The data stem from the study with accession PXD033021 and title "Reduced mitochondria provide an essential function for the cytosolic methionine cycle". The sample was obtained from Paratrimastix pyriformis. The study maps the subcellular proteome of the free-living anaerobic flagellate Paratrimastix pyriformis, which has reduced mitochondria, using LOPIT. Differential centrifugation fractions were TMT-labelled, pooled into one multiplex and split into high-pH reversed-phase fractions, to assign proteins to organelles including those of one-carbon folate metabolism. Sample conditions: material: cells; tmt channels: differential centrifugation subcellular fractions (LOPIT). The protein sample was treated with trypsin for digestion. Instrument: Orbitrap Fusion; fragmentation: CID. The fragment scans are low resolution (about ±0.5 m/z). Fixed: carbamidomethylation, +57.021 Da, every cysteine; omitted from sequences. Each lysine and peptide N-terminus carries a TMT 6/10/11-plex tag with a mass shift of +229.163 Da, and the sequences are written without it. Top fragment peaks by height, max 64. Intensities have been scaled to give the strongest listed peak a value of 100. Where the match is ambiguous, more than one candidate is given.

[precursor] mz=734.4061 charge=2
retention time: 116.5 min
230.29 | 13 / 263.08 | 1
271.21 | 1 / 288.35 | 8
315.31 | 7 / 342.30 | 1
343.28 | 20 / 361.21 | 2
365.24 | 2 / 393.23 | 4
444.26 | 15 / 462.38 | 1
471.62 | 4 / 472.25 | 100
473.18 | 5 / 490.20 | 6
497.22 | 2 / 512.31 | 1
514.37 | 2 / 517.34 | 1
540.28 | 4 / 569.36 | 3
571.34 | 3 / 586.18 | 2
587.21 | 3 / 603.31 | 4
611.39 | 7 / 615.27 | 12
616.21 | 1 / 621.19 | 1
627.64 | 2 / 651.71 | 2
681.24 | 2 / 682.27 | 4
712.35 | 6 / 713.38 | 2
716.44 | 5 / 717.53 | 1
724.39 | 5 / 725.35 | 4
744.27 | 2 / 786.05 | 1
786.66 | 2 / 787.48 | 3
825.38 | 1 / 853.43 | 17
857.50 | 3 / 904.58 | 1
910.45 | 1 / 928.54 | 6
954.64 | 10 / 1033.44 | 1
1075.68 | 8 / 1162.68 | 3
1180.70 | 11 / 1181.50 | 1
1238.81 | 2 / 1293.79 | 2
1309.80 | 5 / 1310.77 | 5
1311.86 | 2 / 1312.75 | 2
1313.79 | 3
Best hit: YFALETPELR - 99%
Modified residues: only the fixed ones | Formula: C66[13C]4H107N14[15N]O19 | Calculated mass: 1466.7972 Da | Precursor error: +0.3 ppm | Share of listed intensity explained: 29% | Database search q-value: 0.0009 | Termini: one end was not made by the enzyme | Order taken from the database: P7-E8, L9-R10
Peak identities: 288.35: y2; 393.23: b1; 497.22: y4-17; 514.37: y4; 540.28: b2; 611.39: b3; 615.27: y5; 616.21: y5 13C; 724.39: b4; 744.27: y6; 853.43: b5; 857.50: y7; 928.54: y8; 954.64: b6; 1075.68: y9; 1162.68: b8-18; 1180.70: b8; 1181.50: b8 13C